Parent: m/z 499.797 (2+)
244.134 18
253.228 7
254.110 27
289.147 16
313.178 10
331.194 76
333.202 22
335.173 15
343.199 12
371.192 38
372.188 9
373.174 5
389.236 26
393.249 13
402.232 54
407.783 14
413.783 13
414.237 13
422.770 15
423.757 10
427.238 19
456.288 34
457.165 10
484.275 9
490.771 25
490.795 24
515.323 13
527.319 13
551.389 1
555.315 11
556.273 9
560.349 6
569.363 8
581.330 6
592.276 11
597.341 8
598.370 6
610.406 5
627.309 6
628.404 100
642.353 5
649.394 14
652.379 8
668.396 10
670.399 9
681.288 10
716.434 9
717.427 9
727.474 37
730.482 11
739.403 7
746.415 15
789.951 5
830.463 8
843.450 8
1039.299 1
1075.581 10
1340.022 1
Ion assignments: 254.11 = b_2-H2O, 331.19 = y_3, 343.20 = a_3, 371.19 = b_3, 402.23 = y_4, 484.28 = b_4, 490.80 = parent-H2O^2, 515.32 = y_5, 628.40 = y_6, 668.40 = b_6, 727.47 = y_7
Rank 1: (fo)-KDVLIAPSK
Probability correct: 0.65
Runners-up: K(fo)DVLIAPSK (confidence 0.20)
Neutral mass: 997.579 Da

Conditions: Cleaved with trypsin. The instrument used was timsTOF SCP.